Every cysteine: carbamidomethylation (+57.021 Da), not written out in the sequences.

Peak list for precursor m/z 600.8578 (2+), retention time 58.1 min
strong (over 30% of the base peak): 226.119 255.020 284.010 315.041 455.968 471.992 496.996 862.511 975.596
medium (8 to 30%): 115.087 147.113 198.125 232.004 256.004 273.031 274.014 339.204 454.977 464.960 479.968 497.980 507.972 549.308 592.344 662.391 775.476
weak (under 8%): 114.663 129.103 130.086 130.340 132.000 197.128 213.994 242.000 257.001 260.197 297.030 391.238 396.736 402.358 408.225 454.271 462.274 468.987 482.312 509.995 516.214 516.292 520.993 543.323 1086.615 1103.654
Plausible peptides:
* PQLSLISAMIK | near certain
Formula: C54H97N13O15S; Calculated mass: 1199.6948 Da; Intensity explained: 44%; Bonds covered: 10 of 10; Organism: Homo sapiens
Peaks accounted for: y1-H2O at 129.103, y1-NH3 at 130.086, y1 at 147.113, a2 at 198.125, b2 at 226.119, y2 at 260.197, b3 at 339.204, y3 at 391.238, b4-H2O at 408.225, y4 at 462.274, y10-H2O++ at 543.323, y5 at 549.308, p-NH3++ at 592.344, y6 at 662.391, y7 at 775.476, y8 at 862.511, y9 at 975.596, y10 at 1103.654

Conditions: The material is from Homo sapiens. Ion dissociation was performed by HCD.